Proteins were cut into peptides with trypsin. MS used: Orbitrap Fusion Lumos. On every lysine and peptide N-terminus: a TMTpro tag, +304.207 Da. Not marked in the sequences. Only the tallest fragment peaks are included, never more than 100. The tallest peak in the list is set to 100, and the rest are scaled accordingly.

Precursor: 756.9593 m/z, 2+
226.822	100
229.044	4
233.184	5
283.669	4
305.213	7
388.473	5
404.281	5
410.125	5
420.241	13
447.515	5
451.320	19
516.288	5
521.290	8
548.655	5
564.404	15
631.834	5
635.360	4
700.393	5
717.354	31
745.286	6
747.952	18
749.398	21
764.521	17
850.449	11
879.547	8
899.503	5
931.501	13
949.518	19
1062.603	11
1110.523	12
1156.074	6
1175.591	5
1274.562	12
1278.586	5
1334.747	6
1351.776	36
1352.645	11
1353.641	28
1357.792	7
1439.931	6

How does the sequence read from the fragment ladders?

Precursor (2+) at m/z 756.9593: neutral mass 1511.904 Da.

y ladder, starting at 19.018 for water plus a proton, read from the C-terminus:
y1 451.320: +432.302 = K(+304.21)
y2 564.404: +113.084 = L/I
y4 764.521: +200.117 = a gap, perhaps L/I + S, or T + V
y5 879.547: +115.026 = D
Remainder from the last y ion to MH+: 633.36 = a gap, not read here

b series, N-terminal residue first, counted from a proton (1.007):
b1 420.241: +419.234 = D with the terminal +304.21
b2 521.290: +101.049 = T
b4 749.398: +228.108 = a gap, perhaps D + L/I, or E + V, or M + P
b5 850.449: +101.051 = T
b6 949.518: +99.069 = V
b7 1062.603: +113.085 = L/I
From the last b ion to the whole peptide (MH+ - H2O): 432.30 = K(+304.21)

Given the precursor mass, the b ion at 521.290 and the y ion at 879.547 break bonds that are 113.08 apart: L/I

Match = DTIDTVLK, mass (calc.) = 1511.906 Da. Caveat: nothing in these steps tells L from I.

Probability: 99%
Interpreted peaks:
whole tag 305.213
b1 420.241
y1 451.320
b2 521.290
y2 564.404
precursor-H2O^2 747.952
b4 749.398
y4 764.521
b5 850.449
y5 879.547
b6-H2O 931.501
b6 949.518
b7 1062.603